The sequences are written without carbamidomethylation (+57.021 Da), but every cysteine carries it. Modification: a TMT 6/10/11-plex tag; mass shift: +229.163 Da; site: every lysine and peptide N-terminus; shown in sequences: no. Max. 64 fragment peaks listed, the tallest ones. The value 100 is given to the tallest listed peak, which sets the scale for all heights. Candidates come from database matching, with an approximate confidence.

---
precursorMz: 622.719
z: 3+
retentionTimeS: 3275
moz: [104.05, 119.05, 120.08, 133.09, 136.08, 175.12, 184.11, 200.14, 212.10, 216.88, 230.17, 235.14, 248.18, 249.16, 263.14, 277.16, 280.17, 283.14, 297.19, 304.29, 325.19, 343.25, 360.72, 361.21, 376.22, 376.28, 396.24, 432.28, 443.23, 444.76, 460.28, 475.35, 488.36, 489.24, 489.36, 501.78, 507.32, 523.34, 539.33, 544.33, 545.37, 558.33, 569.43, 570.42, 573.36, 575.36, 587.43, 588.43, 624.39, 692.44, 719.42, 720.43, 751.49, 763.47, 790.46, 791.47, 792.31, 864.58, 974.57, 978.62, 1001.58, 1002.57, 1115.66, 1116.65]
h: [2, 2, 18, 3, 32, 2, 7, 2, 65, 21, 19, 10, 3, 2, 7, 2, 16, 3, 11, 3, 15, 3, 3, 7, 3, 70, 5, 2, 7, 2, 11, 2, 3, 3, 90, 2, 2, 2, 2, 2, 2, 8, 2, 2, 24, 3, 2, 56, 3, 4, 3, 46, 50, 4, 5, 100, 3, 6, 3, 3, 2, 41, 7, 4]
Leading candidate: MVLFAPNIYVLK 99%
Molecular formula: C85[13C]8H150N16[15N]2O19S | Calculated mass: 1865.1254 Da | Bond coverage: 11 of 11 | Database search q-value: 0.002
Explained peaks: 104.05 -> imm(M), 120.08 -> imm(F), 136.08 -> imm(Y), 184.11 -> int PN-28, 212.10 -> int PN, 230.17 -> intact tag, 235.14 -> int YV-28, 249.16 -> int IY-28, 263.14 -> int YV, 277.16 -> int IY, 283.14 -> int APN, 325.19 -> int PNI, 361.21 -> b1, 376.22 -> int IYV, 376.28 -> y1, 432.28 -> a2, 460.28 -> b2, 489.36 -> y2, 545.37 -> a3, 570.42 -> y3-18, 573.36 -> b3, 588.43 -> y3, 692.44 -> a4, 720.43 -> b4, 751.49 -> y4, 763.47 -> a5, 791.47 -> b5, 864.58 -> y5, 974.57 -> a7, 978.62 -> y6, 1002.57 -> b7

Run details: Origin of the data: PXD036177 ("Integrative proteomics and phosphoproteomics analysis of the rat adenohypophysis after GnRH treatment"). The sample originates from Rattus norvegicus. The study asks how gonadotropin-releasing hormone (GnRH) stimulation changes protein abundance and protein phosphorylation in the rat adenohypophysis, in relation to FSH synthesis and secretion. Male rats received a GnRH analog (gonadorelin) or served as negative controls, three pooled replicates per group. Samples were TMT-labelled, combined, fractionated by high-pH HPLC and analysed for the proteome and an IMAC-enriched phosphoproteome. Experimental condition: material: adenohypophysis; multiplexed conditions: negative control and GnRH (gonadorelin) treated. Digestion protease: trypsin. Tandem mass spectra were obtained on Q Exactive HF by means of HCD fragmentation.